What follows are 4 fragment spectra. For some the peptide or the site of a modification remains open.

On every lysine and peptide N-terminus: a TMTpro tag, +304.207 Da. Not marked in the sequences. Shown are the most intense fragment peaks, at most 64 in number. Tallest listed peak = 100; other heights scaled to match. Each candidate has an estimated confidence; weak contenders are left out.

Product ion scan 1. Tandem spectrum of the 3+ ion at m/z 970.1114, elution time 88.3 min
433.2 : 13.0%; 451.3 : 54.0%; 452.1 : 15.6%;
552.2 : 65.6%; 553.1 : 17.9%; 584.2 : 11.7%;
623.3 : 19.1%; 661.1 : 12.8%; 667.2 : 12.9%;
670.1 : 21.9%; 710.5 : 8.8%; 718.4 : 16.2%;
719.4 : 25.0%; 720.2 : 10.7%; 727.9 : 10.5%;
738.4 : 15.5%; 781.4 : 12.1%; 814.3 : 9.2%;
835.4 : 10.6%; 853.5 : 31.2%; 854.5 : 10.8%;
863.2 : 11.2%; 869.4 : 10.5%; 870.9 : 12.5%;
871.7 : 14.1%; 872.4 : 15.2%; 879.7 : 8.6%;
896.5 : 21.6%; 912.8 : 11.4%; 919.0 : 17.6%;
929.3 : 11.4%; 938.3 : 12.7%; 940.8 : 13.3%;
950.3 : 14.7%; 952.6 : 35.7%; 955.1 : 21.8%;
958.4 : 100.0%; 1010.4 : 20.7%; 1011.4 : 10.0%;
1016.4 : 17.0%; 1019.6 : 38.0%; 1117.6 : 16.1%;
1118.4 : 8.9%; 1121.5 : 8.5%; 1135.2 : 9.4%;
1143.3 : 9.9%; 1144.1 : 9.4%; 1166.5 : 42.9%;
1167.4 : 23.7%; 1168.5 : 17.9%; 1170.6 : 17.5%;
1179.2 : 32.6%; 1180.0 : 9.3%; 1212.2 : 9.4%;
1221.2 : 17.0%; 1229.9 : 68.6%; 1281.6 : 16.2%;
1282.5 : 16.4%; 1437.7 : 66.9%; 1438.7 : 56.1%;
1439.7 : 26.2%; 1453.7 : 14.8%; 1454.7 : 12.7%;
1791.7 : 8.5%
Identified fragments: none
Candidates: none found

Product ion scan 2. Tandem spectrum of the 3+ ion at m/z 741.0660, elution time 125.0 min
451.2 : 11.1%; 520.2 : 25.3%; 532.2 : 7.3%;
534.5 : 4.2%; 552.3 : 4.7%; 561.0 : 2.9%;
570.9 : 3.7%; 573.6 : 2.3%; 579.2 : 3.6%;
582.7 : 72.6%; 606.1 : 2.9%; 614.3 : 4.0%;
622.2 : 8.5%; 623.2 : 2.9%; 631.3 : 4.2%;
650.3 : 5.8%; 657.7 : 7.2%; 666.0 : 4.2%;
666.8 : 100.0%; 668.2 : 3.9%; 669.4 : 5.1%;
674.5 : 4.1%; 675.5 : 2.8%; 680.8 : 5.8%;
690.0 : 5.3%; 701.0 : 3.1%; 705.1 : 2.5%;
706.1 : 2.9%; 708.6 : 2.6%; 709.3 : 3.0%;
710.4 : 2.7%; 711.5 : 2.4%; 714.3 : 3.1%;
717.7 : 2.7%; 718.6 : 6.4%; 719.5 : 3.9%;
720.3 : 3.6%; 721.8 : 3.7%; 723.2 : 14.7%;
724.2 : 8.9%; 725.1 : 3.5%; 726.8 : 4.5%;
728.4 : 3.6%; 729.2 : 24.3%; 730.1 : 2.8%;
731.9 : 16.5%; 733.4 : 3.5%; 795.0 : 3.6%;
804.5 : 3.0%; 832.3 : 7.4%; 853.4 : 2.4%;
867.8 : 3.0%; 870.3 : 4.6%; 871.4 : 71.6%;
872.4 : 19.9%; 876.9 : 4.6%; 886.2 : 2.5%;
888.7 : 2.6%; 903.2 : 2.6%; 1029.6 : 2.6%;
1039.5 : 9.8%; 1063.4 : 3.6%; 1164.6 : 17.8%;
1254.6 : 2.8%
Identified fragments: none
Candidates: unknown

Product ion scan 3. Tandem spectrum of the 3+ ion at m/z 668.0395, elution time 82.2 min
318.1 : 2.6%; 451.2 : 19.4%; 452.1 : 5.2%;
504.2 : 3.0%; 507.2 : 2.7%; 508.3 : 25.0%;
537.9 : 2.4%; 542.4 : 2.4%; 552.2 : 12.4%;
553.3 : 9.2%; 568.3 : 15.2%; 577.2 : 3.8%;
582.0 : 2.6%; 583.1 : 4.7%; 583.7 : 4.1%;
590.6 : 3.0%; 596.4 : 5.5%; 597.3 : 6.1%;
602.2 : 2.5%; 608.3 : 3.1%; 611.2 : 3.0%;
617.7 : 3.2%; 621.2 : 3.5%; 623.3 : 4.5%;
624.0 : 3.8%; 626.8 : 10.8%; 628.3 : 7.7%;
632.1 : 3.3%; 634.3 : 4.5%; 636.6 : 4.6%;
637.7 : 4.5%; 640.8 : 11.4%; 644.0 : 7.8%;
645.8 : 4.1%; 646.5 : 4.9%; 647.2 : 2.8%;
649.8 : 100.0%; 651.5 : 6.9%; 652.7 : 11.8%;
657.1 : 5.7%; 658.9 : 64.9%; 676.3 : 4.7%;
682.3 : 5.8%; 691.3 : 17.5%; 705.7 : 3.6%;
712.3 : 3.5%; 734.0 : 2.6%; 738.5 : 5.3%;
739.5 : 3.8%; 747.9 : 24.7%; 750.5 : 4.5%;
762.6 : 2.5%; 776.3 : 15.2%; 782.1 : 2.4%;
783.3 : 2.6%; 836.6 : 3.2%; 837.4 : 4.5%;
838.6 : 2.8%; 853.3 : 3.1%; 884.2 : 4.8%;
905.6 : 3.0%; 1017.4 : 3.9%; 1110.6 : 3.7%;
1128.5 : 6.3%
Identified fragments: 451.2 = y1 +K | 508.3 = y2 +G | 621.2 = y3 +L | 750.5 = y4 +E | 905.6 = b6 | 626.8 = b9^2 +TM[+15.9949]V | 691.3 = b10^2 +E | 747.9 = b11^2 +L | 776.3 = b12^2 +G | 568.3 = b8-H2O^2 | 452.1 = y1 13C
Candidates:
1) DTELAATM[+15.9949]VELGK	favoured, 80%
2) something else	outside chance, 20%

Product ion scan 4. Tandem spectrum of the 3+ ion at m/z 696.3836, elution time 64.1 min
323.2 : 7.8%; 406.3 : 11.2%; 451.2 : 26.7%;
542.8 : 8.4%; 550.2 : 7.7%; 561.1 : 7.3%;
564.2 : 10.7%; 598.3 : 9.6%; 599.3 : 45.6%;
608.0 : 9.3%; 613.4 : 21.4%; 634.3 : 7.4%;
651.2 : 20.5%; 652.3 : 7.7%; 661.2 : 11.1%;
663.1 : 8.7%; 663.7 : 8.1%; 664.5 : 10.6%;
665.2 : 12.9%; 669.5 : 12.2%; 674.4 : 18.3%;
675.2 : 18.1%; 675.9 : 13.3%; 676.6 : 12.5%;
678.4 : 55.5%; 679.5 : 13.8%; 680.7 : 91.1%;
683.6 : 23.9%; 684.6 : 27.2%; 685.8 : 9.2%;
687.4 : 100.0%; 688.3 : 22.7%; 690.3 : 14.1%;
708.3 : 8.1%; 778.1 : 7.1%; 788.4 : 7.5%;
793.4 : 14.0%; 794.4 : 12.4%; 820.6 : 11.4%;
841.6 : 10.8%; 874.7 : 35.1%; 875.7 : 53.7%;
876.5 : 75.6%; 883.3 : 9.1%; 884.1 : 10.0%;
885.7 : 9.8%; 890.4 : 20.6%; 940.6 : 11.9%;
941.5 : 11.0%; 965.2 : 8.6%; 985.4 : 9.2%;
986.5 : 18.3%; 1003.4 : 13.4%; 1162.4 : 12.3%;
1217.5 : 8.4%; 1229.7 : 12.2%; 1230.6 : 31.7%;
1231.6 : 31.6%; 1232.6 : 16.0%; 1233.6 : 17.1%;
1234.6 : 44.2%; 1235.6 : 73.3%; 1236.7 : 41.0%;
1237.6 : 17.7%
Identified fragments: none
Candidates: none found

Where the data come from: The sample is from Mus musculus. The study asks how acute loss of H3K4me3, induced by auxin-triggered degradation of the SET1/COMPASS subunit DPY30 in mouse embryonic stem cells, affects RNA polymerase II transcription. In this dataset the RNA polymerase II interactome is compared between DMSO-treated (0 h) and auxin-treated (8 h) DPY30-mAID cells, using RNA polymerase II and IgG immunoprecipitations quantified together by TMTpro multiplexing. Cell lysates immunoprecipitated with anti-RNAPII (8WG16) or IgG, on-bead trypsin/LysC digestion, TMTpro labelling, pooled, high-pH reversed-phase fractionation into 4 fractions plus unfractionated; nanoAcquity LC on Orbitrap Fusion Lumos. The digesting enzyme was trypsin. Tandem mass spectra were obtained on Orbitrap Fusion Lumos by means of CID fragmentation. MS2 resolution: low (0.5 m/z tolerance).